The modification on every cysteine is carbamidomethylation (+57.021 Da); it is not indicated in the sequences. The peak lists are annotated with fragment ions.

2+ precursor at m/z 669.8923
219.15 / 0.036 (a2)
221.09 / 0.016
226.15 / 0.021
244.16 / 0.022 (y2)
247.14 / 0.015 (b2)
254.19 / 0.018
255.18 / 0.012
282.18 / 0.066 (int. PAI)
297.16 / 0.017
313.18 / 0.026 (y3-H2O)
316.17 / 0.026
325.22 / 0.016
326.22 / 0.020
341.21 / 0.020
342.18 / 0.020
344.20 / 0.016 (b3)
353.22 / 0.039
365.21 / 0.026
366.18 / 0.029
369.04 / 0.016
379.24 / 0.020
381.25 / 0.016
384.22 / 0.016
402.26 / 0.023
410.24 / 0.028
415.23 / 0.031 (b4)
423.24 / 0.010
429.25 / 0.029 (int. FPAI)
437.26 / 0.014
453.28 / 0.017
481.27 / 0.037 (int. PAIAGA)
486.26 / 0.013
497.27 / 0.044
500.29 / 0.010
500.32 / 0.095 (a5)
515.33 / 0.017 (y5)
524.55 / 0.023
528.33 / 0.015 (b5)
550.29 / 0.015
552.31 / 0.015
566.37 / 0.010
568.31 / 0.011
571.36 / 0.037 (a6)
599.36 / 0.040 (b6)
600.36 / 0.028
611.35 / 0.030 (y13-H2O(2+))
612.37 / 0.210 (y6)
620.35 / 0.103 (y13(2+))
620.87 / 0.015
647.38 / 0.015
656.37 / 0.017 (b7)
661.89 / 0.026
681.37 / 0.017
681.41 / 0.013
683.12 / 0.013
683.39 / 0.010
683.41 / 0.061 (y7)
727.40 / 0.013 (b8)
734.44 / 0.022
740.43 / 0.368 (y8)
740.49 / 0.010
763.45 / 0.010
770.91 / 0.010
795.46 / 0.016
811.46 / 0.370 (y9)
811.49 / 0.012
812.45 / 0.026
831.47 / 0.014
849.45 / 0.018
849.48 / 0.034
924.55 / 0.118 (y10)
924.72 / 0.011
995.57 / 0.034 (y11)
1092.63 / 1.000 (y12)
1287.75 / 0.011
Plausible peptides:
#1 VFPAIAGAPALSPK [99%]
Mods: none | Elemental formula: C64H103N15O16 | Calculated monoisotopic mass: 1337.7707 Da | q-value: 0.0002 | Source protein: Hyalurononglucosaminidase (Amuc_0052, B2ULA9) | Location: 578-591 | Protein's organism: Akkermansia muciniphila | Neutral mass: 1337.770 Da

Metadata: The origin of the sample is Akkermansia muciniphila ATCC BAA-835. Conditions of this sample: strain: ATCC BAA-835; treatment: monoculture; medium: BHI base medium; material: cell pellet; time: 24 h. Digest: trypsin. The mass spectrometer used for acquisition was timsTOF Pro.